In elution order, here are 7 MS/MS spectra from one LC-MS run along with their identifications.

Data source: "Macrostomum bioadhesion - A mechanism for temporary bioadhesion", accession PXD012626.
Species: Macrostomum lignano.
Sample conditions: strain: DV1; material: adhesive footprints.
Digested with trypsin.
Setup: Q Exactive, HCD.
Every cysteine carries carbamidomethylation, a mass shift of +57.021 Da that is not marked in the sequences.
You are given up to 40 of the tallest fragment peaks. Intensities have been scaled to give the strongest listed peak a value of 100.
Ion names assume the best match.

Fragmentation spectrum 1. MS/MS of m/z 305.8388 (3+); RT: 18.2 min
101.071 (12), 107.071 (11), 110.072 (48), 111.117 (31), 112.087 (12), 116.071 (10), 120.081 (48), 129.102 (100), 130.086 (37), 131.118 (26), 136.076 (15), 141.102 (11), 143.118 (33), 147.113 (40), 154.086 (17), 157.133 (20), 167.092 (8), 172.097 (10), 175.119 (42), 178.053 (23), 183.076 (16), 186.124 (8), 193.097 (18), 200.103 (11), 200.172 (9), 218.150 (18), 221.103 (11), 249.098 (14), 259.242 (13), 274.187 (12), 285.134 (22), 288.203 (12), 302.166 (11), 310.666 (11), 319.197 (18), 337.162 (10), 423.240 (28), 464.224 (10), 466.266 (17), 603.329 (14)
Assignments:
- y1, 147.113
- y2, 218.150
- y3, 319.197
- y4, 466.266
- y5, 603.329
- y5++, 302.166
- y1-H2O, 129.102
- y1-NH3, 130.086
- a2, 157.133
- int AQH, 337.162
- imm. Q, 101.071
- imm. H, 110.072
- imm. F, 120.081
Possible peptides:
- LAQHFTAK, 90%
Share of listed intensity explained: 47% | Bonds covered: 5 of 7

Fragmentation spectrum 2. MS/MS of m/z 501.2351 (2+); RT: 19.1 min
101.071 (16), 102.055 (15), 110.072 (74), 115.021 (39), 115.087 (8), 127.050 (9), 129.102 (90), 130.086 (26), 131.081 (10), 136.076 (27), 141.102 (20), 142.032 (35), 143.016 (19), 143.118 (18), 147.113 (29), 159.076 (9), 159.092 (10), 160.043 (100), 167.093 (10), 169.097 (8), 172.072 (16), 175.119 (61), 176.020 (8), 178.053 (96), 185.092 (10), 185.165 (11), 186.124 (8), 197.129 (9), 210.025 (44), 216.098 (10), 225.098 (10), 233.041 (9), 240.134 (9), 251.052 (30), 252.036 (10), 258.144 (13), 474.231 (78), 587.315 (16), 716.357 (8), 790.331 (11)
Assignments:
- y1, 175.119
- y4, 474.231
- y5, 587.315
- y6, 716.357
- b2, 172.072
- imm. E, 102.055
Possible peptides:
- GNNEIPSDR, 90%
Share of listed intensity explained: 19% | Bonds covered: 5 of 8

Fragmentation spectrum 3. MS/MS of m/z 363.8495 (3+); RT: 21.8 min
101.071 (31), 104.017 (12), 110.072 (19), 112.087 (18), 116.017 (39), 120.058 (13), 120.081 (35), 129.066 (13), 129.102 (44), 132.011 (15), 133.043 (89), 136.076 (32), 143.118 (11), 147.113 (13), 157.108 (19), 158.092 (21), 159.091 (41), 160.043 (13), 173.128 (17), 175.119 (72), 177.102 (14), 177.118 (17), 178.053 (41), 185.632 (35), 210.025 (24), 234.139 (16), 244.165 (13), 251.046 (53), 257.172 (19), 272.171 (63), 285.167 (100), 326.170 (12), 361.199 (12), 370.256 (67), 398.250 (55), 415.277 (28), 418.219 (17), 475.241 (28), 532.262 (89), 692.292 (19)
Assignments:
- y1, 175.119
- y2, 361.199
- y3, 418.219
- y4, 475.241
- y5, 532.262
- y6, 692.292
- b2, 285.167
- b3, 398.250
- y1-H2O, 157.108
- y1-NH3, 158.092
- a2, 257.172
- a3, 370.256
- imm. Q, 101.071
- imm. R-NH3, 112.087
- imm. C(cam), 133.043
- imm. W, 159.091
Possible peptides:
- RQICGGGWR, 99%
Share of listed intensity explained: 54% | Bonds covered: 7 of 8

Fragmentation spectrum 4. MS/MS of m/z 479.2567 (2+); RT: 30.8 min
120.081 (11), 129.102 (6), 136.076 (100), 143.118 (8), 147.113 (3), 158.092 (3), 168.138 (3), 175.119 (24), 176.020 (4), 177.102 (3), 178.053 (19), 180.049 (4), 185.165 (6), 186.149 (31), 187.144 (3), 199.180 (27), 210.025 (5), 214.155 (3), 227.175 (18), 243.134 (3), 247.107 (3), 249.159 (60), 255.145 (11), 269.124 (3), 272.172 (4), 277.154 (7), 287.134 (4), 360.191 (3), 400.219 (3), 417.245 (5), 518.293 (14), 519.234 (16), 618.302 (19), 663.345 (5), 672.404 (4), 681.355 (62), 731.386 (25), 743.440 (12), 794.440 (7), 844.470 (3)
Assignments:
- y1, 175.119
- y3, 417.245
- y4, 518.293
- y5, 681.355
- y6, 794.440
- b2, 277.154
- y1-NH3, 158.092
- y2-NH3, 287.134
- y3-NH3, 400.219
- y5-H2O, 663.345
- a2, 249.159
- int LE, 243.134
- imm. Y, 136.076
Possible peptides:
- YIYTLER, 95%
Share of listed intensity explained: 54% | Bonds covered: 5 of 6

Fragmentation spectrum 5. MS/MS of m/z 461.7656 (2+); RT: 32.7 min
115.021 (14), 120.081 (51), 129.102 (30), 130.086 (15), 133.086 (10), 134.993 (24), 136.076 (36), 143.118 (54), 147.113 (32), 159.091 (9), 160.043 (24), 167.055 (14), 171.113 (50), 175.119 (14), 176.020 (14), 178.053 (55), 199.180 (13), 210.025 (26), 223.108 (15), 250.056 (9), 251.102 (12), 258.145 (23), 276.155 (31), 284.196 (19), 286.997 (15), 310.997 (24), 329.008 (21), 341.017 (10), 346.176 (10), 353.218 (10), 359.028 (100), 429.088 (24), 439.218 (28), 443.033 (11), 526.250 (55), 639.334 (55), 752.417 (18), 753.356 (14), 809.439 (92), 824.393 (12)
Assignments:
- y1, 147.113
- y2, 276.155
- y3, 439.218
- y4, 526.250
- y5, 639.334
- y6, 752.417
- y7, 809.439
- b2, 171.113
- b3, 284.196
- y1-H2O, 129.102
- y1-NH3, 130.086
- y2-H2O, 258.145
- a2, 143.118
- int SY-CO, 223.108
- int SY, 251.102
- imm. Y, 136.076
Possible peptides:
- IGILSYEK, 98%
Share of listed intensity explained: 52% | Bonds covered: 7 of 7

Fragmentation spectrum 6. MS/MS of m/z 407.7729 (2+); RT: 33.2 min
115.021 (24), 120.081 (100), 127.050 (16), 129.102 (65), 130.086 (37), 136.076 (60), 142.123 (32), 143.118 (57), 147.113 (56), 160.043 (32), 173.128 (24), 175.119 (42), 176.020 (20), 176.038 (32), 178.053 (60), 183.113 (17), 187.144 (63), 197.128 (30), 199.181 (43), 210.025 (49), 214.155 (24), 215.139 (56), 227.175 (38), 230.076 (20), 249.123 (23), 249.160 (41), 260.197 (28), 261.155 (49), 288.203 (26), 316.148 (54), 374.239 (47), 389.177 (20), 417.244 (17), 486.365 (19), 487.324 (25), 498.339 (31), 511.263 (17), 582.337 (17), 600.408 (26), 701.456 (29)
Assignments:
- y1, 147.113
- y2, 261.155
- y3, 374.239
- y4, 487.324
- y5, 600.408
- y6, 701.456
- b2, 215.139
- y1-H2O, 129.102
- y1-NH3, 130.086
- b2-H2O, 197.128
- a2, 187.144
Possible peptides:
- LTLILNK, 98%
Share of listed intensity explained: 33% | Bonds covered: 6 of 6

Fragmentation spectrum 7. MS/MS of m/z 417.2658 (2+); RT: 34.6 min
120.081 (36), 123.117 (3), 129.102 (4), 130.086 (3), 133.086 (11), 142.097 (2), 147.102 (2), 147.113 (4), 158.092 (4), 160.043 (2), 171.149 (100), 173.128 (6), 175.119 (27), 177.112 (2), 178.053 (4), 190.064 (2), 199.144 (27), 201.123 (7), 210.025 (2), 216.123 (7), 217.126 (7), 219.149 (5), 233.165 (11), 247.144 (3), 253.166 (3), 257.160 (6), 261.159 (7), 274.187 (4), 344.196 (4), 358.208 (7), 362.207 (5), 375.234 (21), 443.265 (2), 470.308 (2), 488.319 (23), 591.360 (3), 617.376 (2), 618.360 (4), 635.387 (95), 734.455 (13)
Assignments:
- y1, 175.119
- y2, 274.187
- y3, 375.234
- y4, 488.319
- y5, 635.387
- y6, 734.455
- b2, 199.144
- y1-NH3, 158.092
- y2-NH3, 257.160
- y3-NH3, 358.208
- y4-H2O, 470.308
- y5-H2O, 617.376
- y5-NH3, 618.360
- a2, 171.149
- int TV-CO, 173.128
- int TV, 201.123
- int VF-CO, 219.149
- int FL-CO, 233.165
- int VF, 247.144
- int FL, 261.159
- int FLT-H2O, 344.196
- int FLT, 362.207
- imm. F, 120.081
Possible peptides:
- VVFLTVR, 98%
Share of listed intensity explained: 87% | Bonds covered: 6 of 6